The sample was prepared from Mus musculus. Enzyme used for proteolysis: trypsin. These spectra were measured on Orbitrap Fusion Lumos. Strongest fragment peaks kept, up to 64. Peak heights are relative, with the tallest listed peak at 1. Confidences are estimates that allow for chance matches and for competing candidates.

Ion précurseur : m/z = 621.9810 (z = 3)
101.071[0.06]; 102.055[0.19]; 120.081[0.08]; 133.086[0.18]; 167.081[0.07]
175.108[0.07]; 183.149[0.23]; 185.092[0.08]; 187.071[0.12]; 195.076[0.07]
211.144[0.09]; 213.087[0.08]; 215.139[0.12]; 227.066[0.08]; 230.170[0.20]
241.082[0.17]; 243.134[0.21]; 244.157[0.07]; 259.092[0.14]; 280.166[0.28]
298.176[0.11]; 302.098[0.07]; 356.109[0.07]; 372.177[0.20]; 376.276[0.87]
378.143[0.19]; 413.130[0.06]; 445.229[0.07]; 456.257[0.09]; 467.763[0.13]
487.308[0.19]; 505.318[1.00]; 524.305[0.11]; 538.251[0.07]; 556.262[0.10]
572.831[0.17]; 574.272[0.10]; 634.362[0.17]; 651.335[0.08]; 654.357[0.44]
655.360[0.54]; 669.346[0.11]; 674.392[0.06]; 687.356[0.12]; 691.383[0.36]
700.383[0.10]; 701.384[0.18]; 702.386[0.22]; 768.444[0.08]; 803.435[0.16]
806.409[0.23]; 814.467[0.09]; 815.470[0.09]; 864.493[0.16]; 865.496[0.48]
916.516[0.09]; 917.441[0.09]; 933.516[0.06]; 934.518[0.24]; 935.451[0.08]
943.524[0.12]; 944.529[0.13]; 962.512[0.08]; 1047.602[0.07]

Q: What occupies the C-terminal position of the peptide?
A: Lysine, i.e. K.

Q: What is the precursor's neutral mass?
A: 1862.921 Da. Working: subtract the proton mass 1.00728 from the m/z, then multiply by 3.

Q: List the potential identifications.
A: TTLEELLEEDGEEK[+229.1629]
ID confidence: very strong

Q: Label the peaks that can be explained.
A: 376.28: y1, 505.32: y2, 634.36: y3, 691.38: y4, 806.41: y5, 935.45: y6, 445.23: b4, 574.27: b5, 687.36: b6, 487.31: y2-H2O, 244.16: y2-H2O²⁺, 917.44: y6-H2O, 185.09: b2-H2O, 298.18: b3-H2O, 556.26: b5-H2O, 669.35: b6-H2O, 175.11: a2, 302.10: internal-EDG, 372.18: internal-LEE, 102.06: Imm-E, 230.17: cleaved tag